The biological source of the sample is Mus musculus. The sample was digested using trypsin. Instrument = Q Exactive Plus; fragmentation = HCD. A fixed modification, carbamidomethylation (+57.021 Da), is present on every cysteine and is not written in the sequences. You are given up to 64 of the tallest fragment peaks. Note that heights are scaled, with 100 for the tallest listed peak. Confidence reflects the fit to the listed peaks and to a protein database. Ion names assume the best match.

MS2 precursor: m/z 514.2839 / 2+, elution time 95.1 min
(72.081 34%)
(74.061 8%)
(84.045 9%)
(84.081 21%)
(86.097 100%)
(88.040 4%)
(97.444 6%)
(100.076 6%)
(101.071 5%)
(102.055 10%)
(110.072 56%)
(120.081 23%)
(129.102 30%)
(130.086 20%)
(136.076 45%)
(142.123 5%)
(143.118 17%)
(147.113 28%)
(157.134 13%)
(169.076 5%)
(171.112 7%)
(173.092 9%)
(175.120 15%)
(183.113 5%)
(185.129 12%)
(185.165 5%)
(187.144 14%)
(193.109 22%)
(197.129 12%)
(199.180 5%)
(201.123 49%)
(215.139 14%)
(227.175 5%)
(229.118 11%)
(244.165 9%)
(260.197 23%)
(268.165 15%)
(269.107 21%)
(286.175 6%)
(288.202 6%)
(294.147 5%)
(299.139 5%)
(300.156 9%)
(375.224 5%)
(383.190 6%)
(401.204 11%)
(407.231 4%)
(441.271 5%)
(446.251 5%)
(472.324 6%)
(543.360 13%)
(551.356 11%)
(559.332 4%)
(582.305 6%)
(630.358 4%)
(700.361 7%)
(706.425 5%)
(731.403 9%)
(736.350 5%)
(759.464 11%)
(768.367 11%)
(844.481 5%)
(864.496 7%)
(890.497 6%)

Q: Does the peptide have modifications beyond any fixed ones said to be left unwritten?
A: Modifications to report: none.

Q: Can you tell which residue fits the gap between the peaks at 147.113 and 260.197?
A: The peaks are 113.084 apart, matching leucine or isoleucine (L/I) with residue mass 113.084.

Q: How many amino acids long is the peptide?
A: The peptide is 9 residues long.

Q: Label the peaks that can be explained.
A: 147.113: y1 | 260.197: y2 | 375.224: y3 | 759.464: y7 | 890.497: y8 | 269.107: b2 | 582.305: b5 | 768.367: b7 | 129.102: y1-H2O | 130.086: y1-NH3 | 300.156: int(LAD) | 84.081: immonium K-NH3 | 86.097: immonium L/I | 88.040: immonium D | 110.072: immonium H

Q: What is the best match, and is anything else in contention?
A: HMSLLADLK
ID confidence: 0.99

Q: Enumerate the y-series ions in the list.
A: y1, y2, y3, y7 and y8.